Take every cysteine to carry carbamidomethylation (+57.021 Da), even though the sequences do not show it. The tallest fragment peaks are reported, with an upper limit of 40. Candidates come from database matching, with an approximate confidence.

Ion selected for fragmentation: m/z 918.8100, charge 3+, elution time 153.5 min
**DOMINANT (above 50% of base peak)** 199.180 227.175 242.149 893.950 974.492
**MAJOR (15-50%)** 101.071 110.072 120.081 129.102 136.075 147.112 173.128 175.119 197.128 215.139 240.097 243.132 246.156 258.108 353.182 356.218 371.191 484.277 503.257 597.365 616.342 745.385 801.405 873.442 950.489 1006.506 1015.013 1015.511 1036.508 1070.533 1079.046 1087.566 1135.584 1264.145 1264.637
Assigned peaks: y1 +R at 175.119; y2 +A at 246.156; y4 +QE at 503.257; y5 +L at 616.342; y6 +E at 745.385; y7 +Q at 873.442; y8 +T at 974.492; y9 +L at 1087.566; y13 2+ at 801.405; y15 2+ +GQ at 893.950; y16 2+ +I at 950.489; y17 2+ +E at 1015.013; y18 2+ +Q at 1079.046; y19 2+ +L at 1135.584; y21 2+ +EQ at 1264.145; b2 +LL at 227.175; b3 +E at 356.218; b4 +Q at 484.277; b5 +L at 597.365; y17-NH3 2+ at 1006.506; b11-NH3 at 1264.637; a2 at 199.180; int. LT-H2O at 197.128; int. LT at 215.139; int. EQ-H2O at 240.097; int. QL at 242.149; int. LE at 243.132; int. EQ at 258.108; int. LEQ-H2O at 353.182; int. LEQ at 371.191; imm Q at 101.071; y17 2+ iso1 at 1015.511
Peptide: LLEQLQEIGQEKEQLTQELQEAR isolated at M+1
Confidence: 90%
Also possible: none
Chemical formula: C117H197N33O43 | Theoretical neutral mass: 2752.4243 Da | Explained intensity: 81% | Bonds covered: 16 of 22 | Protein match: GRIP1-associated protein 1 (GRIPAP1, Q4V328) | Protein's organism: Homo sapiens | Observed mass: 2753.408 Da (M+1 peak) | Residues the ladder does not order: G9-Q10, E11-Q14, Q20-E21

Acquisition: The sample analysed here came from Homo sapiens. Sample details: material: prostate tissue, formalin-fixed paraffin-embedded; method: Super-SILAC spike-in standard, SAX fractionation, Q Exactive; extract: whole cell protein extract, FASP digest. Digestion enzyme: trypsin. Spectra were acquired by HCD fragmentation.